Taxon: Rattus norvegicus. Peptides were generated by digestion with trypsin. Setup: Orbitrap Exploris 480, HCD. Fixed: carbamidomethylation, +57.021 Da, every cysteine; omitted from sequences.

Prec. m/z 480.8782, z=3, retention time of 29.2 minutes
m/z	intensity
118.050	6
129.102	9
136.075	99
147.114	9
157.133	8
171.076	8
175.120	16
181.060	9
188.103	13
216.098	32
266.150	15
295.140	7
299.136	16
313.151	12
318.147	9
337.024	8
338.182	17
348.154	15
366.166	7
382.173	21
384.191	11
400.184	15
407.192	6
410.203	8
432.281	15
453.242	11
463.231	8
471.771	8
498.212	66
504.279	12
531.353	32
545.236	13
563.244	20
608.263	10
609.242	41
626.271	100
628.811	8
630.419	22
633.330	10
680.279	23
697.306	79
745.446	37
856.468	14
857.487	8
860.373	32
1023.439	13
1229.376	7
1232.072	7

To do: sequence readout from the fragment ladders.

Precursor m/z 480.8782 at 3+ works out to 1439.613 Da neutral mass.

y ladder (C-terminus first), start = water + proton (19.018):
y1 175.120: +156.102 = R
y2 338.182: +163.062 = Y
y3 498.212: +160.030 = C(+57.02)
y4 626.271: +128.059 = Q
y5 697.306: +71.035 = A
y6 860.373: +163.067 = Y
y7 1023.439: +163.066 = Y
How far from the last y ion to MH+? 417.18 = residues left unassigned

Combined: <417.18>YYAQCYR. These steps give only the mass of each gap.

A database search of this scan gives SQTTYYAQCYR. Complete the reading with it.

SQTT weighs 417.186, for the gap of 417.18.
Whole peptide: calculated 1439.614 Da, measured 1439.613.

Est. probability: 99%
Assignments:
- 626.271: y4
- 136.075: immonium Y
- 697.306: y5
- 498.212: y3
- 609.242: y4-17
- 860.373: y6
- 216.098: b2
- 680.279: y5-17
- 563.244: b5-18
- 338.182: y2
- 299.136: b3-18
- 175.120: y1
- 348.154: int. TTY-18
- 400.184: b4-18
- 188.103: a2
- 1023.439: y7
- 608.263: y4-18
- 366.166: int. TTY